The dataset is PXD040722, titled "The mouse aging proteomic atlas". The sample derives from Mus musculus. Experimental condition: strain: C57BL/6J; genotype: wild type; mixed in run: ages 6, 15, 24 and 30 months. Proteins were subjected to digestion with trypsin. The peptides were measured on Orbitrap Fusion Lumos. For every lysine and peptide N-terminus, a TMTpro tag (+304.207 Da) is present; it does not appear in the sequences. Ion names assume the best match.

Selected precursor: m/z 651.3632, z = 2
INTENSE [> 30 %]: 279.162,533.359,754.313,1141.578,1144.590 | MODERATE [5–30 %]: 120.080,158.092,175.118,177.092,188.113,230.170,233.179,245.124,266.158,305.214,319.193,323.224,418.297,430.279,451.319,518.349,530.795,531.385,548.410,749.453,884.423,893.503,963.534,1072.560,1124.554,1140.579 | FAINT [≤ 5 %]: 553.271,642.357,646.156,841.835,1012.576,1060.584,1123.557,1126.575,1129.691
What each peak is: {"immonium F": 120.080, "y1-NH3": 158.092, "y1": 175.118, "y2-NH3": 245.124, "intact tag": 305.214, "b1": 418.297, "b2": 531.385, "y5": 553.271, "p-H2O 2+": 642.357, "b3": 749.453, "y6-NH3": 754.313, "y7": 884.423, "b5": 893.503}
Top candidate: ILW[+31.9898]SGFSR
Match confidence: 90%
Mass error: +1.4 ppm; Bond coverage: 5 of 7; Organism: Mus musculus; Order not shown by the fragments: S4-G5, F6-S7